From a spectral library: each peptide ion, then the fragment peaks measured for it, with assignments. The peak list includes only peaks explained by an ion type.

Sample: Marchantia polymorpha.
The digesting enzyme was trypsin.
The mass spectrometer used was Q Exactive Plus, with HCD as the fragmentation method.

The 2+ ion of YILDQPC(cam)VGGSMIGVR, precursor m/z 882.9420
136.078[13] "immonium Y"
175.119[7] "y_1"
229.118[6] "int LD"
244.092[4] "int DQ"
249.159[38] "a_2"
258.090[3] "int PC(cam)"
277.154[37] "b_2"
331.205[7] "y_3"
342.201[2] "int ILD"
357.177[13] "int LDQ"
390.239[5] "b_3"
444.290[2] "y_4"
470.260[2] "int ILDQ"
505.265[9] "b_4"
566.783[19] "y_11^2+"
575.336[2] "y_5"
605.324[2] "a_5"
621.806[9] "y_12-18^2+"
633.322[5] "b_5"
662.367[2] "y_6"
719.385[7] "y_7"
736.354[2] "y_14-17^2+"
744.874[1] "y_14^2+"
776.406[30] "y_8"
875.475[7] "y_9"
1035.507[7] "y_10"
1115.523[1] "y_11-17"
1132.558[100] "y_11"
1243.592[6] "y_12-17"
1260.616[11] "y_12"
1358.615[2] "y_13-17"
1375.645[17] "y_13"
1488.722[10] "y_14"
Estimated confidence: secure

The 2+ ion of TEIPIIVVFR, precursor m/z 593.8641
120.081[47] "immonium F"
175.118[13] "y_1"
183.148[23] "int IP-28"
203.102[27] "a_2"
211.143[18] "int IP"
231.096[80] "b_2"
324.225[6] "int IPI"
344.182[4] "b_3"
421.253[3] "y_3"
422.274[25] "y_7^2+"
423.294[4] "int PIIV"
520.321[11] "y_4"
633.407[24] "y_5"
746.489[10] "y_6"
843.542[100] "y_7"
956.624[7] "y_8"
Estimated confidence: secure

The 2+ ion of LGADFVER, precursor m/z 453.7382
101.071[2] "int GA-28"
112.087[3] "immonium R-17"
120.081[64] "immonium F"
129.065[3] "int GA"
143.117[17] "a_2"
158.092[5] "y_1-17"
159.076[3] "int AD-28"
171.112[46] "b_2"
175.118[36] "y_1"
187.070[2] "int AD"
242.149[6] "b_3"
244.092[3] "int GAD"
287.135[4] "y_2-17"
304.161[8] "y_2"
357.174[4] "b_4"
386.203[2] "y_3-17"
391.160[2] "int GADF"
403.229[11] "y_3"
444.727[3] "precursor-18^2+"
550.297[39] "y_4"
665.324[28] "y_5"
736.360[34] "y_6"
793.381[100] "y_7"
Estimated confidence: secure

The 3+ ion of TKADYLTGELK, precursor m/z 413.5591
102.055[7] "immonium E"
129.102[96] "y_1-18"
130.086[19] "y_1-17"
136.075[73] "immonium Y"
141.065[6] "int TG-18"
147.112[34] "y_1"
159.076[17] "int TG"
187.071[15] "int AD"
197.128[7] "int LT-18"
215.139[6] "int LT"
230.150[8] "b_2"
242.186[11] "y_2-18"
260.196[51] "y_2"
274.157[11] "y_5^2+"
288.118[37] "int TGE"
350.134[7] "int ADY"
371.229[7] "y_3-18"
401.201[6] "int LTGE"
403.227[7] "y_7-18^2+"
407.555[7] "precursor-18^3+"
416.212[17] "b_4"
446.260[48] "y_4"
478.228[7] "int KADY"
529.296[5] "y_5-18"
547.307[100] "y_5"
551.282[8] "a_5"
561.264[6] "b_5-18"
579.276[43] "b_5"
642.377[10] "y_6-18"
660.388[6] "y_6"
692.358[6] "b_6"
805.448[7] "y_7-18"
Estimated confidence: secure